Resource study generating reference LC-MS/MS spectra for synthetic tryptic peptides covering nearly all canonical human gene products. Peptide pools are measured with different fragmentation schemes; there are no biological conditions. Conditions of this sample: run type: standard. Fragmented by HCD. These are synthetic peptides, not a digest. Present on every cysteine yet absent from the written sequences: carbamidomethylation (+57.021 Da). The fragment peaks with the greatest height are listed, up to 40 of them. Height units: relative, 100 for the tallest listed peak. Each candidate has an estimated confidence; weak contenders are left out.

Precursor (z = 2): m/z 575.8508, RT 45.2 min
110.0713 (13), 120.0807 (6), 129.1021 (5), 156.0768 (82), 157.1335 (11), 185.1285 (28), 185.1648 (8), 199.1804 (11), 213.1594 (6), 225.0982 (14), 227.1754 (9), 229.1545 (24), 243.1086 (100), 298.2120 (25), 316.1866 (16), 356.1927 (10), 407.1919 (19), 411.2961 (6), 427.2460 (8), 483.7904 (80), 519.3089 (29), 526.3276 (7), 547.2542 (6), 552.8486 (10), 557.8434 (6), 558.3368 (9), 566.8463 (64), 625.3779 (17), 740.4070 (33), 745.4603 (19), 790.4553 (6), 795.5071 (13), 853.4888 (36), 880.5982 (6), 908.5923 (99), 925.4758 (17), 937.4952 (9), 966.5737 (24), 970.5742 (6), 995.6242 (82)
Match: LALIDRLISH
Chance of being right: 99%
Elemental formula: C52H91N15O14
Precursor error: +0.0 ppm
Intensity explained: 82%
Bonds covered: 8 of 9
Residues the ladder does not order: R6-L7
Marked peaks: 156.0768 -> y1, 243.1086 -> y2, 356.1927 -> y3, 625.3779 -> y5, 740.4070 -> y6, 853.4888 -> y7, 427.2460 -> y7^2, 966.5737 -> y8, 483.7904 -> y8^2, 519.3089 -> y9^2, 185.1285 -> b2, 298.2120 -> b3, 411.2961 -> b4, 526.3276 -> b5, 795.5071 -> b7, 908.5923 -> b8, 995.6242 -> b9, 225.0982 -> y2-H2O, 157.1335 -> a2, 880.5982 -> a8, 566.8463 -> p-H2O^2, 199.1804 -> int LI-CO, 227.1754 -> int LI, 110.0713 -> Imm-H